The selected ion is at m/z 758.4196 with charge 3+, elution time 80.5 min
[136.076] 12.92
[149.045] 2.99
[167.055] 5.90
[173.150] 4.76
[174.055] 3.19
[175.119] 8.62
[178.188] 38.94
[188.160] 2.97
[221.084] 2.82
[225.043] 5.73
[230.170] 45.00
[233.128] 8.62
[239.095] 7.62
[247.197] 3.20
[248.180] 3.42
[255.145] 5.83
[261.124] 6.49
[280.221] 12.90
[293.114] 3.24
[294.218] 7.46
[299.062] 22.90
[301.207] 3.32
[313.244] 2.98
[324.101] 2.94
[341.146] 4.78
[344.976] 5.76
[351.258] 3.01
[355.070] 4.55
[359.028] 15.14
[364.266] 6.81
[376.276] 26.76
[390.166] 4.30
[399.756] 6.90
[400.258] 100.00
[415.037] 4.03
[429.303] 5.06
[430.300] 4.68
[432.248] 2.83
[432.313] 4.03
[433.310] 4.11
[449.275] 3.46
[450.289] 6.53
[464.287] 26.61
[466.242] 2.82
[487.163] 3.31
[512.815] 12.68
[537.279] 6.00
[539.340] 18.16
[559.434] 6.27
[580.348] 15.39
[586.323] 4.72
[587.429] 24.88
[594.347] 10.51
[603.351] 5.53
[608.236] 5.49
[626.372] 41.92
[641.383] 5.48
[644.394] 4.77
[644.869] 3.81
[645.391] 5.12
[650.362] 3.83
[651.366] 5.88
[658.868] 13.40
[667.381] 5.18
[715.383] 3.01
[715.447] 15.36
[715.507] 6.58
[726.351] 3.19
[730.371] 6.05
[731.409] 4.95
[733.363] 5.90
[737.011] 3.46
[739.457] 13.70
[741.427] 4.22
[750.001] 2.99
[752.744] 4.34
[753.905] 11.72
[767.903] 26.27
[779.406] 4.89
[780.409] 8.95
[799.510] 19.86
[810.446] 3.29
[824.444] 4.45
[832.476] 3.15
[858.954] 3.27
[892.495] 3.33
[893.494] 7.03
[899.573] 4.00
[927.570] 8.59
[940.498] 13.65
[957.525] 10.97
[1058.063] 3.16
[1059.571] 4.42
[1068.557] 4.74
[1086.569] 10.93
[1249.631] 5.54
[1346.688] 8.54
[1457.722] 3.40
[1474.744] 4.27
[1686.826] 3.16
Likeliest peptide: [TMT6plex]-K[TMT6plex]PDQPYEW[Dioxidation]LSYK[TMT6plex]
Confidence in the match: 0.90
Competing matches: n/a
Calculated mass: 2272.2348 Da; Precursor error: +0.9 ppm; Matched intensity: 57%; Cleavages seen: 10 of 11; Protein: Long-chain-fatty-acid--CoA ligase 1 (ACSL1, P33121); Residues: 113-124; Species: Homo sapiens
Ion assignments:
  136.076 Imm-Y
  230.170 intact tag
  233.128 internal-PY-CO
  261.124 internal-PY
  293.114 internal-YE
  294.218 b1 2+
  341.146 internal-PDQ
  376.276 y1
  390.166 internal-PYE
  400.258 b3 2+
  464.287 b4 2+
  512.815 b5 2+
  539.340 y2
  559.434 a1
  587.429 b1
  594.347 b6 2+
  608.236 internal-PYEW[Dioxidation]
  626.372 y3
  658.868 b7 2+
  739.457 y4
  752.744 p-NH3 3+
  767.903 b8 2+
  799.510 b3
  824.444 b9 2+
  858.954 b10-H2O 2+
  899.573 a4
  927.570 b4
  940.498 y5-NH3
  957.525 y5
  1068.557 y6-H2O
  1086.569 y6
  1249.631 y7
  1346.688 y8
  1457.722 y9-NH3
  1474.744 y9
  1686.826 y11

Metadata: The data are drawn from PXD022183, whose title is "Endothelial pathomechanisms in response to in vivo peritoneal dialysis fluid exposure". Sample organism: Homo sapiens. The study examines how exposure to conventional glucose-based peritoneal dialysis fluid changes the proteome of peritoneal vascular endothelium. Omental arterioles were micro-dissected from biopsies of children on peritoneal dialysis and of age-matched controls with normal renal function, then compared by TMT multiplexed proteomics; a parallel in vitro endothelial cell model tested dialysis fluid with and without alanyl-glutamine. For digestion, trypsin was used. Peptides were fragmented with HCD and the spectra were recorded on Q Exactive.